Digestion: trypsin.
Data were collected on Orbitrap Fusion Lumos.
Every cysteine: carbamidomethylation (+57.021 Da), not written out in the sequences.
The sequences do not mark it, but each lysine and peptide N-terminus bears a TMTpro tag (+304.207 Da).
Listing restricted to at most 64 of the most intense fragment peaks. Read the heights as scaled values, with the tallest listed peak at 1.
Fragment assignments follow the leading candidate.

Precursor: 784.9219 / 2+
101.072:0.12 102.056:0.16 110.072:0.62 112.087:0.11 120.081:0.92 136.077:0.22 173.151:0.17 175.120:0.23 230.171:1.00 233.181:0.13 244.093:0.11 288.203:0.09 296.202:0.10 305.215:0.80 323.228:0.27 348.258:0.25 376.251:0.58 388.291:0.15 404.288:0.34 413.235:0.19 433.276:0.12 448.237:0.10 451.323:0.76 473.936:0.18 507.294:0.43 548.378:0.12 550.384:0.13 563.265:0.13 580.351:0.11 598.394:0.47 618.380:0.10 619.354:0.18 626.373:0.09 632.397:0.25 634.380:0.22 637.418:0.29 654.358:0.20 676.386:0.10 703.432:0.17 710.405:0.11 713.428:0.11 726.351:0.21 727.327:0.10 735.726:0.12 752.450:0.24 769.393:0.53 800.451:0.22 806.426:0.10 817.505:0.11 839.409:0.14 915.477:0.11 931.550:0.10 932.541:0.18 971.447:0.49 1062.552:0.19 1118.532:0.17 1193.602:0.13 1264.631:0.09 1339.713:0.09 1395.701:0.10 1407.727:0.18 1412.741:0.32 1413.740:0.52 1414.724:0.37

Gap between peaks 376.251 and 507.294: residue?
The spacing of 131.043 matches methionine (M), whose residue mass is 131.040.

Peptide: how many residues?
8 residues.

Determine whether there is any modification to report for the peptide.
No modification to report.

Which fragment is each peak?
451.323 y1, 598.394 y2, 713.428 y3, 800.451 y4, 915.477 y5, 1062.552 y6, 1193.602 y7, 376.251 b1, 507.294 b2, 654.358 b3, 769.393 b4, 971.447 b6, 1118.532 b7, 348.258 a1, 626.373 a3, 120.081 immonium F, 305.215 cleaved tag

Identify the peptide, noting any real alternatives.
AMFDSDFK, probability 99%

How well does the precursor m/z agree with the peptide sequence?
From the calculated m/z, 784.9174, an error of +5.8 ppm follows.

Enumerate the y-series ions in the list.
y1, y2, y3, y4, y5, y6 and y7.